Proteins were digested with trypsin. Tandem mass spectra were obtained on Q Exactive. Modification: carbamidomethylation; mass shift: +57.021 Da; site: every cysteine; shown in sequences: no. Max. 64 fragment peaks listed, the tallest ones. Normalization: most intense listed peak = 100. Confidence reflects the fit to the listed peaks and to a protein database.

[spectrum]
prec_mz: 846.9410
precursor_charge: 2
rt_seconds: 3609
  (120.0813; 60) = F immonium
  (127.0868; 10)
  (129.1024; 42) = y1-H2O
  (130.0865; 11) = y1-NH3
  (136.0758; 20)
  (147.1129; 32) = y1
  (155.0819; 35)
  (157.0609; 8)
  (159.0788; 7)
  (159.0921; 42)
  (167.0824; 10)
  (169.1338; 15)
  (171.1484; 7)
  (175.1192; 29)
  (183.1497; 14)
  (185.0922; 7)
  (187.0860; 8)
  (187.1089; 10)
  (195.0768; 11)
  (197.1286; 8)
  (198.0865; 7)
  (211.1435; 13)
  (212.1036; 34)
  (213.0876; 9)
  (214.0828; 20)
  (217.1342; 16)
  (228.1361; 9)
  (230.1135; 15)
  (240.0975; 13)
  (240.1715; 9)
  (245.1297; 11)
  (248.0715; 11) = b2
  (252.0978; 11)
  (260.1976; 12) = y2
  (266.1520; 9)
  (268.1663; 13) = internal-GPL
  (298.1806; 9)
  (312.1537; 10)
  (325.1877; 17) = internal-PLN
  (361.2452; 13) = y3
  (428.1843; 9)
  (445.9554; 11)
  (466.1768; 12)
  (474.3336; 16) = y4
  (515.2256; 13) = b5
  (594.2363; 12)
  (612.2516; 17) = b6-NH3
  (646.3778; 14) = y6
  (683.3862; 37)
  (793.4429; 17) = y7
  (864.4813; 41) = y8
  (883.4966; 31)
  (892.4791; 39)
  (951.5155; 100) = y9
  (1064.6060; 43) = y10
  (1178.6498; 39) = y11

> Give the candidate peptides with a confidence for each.
SCGPLNLSAFGDLTIK, 99%

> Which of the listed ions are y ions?
y1, y2, y3, y4, y6, y7, y8, y9, y10 and y11.

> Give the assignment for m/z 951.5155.
That's y9 at m/z 951.5155, in other words the last 9 residues (SAFGDLTIK), charge 1+.